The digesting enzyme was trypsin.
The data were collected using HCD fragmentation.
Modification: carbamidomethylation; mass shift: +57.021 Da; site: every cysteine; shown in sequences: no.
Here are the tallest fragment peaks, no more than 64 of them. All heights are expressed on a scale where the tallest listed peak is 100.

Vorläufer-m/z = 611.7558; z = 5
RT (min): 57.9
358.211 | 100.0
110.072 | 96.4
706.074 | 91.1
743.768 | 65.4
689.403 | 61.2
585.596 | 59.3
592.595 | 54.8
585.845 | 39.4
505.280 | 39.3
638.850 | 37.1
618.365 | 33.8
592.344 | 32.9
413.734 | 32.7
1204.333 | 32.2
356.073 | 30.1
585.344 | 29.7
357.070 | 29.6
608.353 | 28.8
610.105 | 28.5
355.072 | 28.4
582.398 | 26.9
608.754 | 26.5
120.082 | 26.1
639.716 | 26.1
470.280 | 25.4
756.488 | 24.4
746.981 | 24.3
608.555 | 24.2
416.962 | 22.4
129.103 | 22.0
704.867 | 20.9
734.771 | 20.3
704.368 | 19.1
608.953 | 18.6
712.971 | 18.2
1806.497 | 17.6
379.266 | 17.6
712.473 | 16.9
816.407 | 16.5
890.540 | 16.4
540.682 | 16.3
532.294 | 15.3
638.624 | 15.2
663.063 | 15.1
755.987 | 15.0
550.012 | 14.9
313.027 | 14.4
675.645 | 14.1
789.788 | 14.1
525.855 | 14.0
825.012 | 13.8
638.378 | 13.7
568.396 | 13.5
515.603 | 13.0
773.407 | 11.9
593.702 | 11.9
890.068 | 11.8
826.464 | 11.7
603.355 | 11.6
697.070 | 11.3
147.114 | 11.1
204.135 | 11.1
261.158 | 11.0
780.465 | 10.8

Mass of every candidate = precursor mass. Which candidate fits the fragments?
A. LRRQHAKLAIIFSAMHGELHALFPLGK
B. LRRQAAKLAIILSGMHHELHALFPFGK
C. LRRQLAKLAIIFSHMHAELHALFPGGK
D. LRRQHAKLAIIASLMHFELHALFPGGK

LRRQLAKLAIIFSHMHAELHALFPGGK, choice C. Ion types: b and y; matched: 3 for A, 2 for B, 23 for C and 14 for D.

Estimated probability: 99%
Fragment matches: 358.211 -> y4, 110.072 -> immonium H, 706.074 -> b18+++, 743.768 -> b19+++, 689.403 -> y7, 505.280 -> y5, 638.850 -> y12++, 618.365 -> y6, 413.734 -> y8++, 608.353 -> parent-NH3^5, 582.398 -> b10++, 608.754 -> parent-NH3^5 2nd isotope, 120.082 -> immonium F, 470.280 -> y9++, 756.488 -> b13++ isotope, 746.981 -> b13-H2O++, 608.555 -> parent-NH3^5 isotope, 129.103 -> y1-H2O, 704.867 -> y13++ isotope, 704.368 -> y13++, 608.953 -> parent-NH3^5 3rd isotope, 712.971 -> b12++ isotope, 712.473 -> b12++, 816.407 -> y15++, 663.063 -> b17+++, 755.987 -> b13++, 550.012 -> b14+++, 525.855 -> b9++, 515.603 -> y14+++, 593.702 -> b15+++, 826.464 -> y8, 147.114 -> y1, 204.135 -> y2, 261.158 -> y3